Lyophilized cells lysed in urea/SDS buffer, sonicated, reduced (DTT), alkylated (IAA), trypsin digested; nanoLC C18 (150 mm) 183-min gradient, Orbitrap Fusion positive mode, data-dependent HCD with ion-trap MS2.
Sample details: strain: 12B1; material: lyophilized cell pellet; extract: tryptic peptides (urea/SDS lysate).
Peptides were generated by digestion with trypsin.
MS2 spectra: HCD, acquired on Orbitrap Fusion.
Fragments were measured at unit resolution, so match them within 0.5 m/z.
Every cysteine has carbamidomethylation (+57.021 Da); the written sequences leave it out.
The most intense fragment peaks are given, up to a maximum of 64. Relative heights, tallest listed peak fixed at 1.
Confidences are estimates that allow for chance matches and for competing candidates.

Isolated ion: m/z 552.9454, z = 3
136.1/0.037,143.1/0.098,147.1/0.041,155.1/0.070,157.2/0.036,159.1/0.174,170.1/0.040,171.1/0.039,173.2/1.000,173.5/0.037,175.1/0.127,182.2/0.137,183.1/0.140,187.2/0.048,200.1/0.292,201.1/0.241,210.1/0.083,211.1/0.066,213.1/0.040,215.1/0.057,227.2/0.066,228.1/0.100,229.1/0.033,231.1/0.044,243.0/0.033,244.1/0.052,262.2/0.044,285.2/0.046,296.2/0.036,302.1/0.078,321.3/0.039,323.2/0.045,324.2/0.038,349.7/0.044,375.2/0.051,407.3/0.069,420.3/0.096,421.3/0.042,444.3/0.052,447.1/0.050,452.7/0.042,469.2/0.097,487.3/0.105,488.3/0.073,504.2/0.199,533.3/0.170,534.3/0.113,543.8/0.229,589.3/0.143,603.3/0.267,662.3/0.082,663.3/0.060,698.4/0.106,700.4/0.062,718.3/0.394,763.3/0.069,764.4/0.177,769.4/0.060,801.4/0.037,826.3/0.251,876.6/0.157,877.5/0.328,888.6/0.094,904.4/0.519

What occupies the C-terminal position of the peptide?
That is arginine (R).

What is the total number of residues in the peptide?
The peptide is 17 residues long.

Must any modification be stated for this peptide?
No modification to report.

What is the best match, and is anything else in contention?
1. RGEGSPGGAGLETLAER (99%)

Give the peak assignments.
y(6)	718.3
b(10)	826.3
y(5)	589.3
y(1)	175.1
b(8)	698.4
b(5)	487.3
b(5)-H2O	469.2
y(8)	888.6
y(6)-H2O	700.4
b(9)	769.4
y(3)	375.2
b(8)^2	349.7
b(7)^2	321.3

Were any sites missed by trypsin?
The sequence shows 1: after R1.

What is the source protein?
Cation efflux protein transmembrane domain-containing protein (AB1Y20_011695, A0AB34IIX2), residues 3 to 19.

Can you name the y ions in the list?
y1, y3, y5, y6 and y8.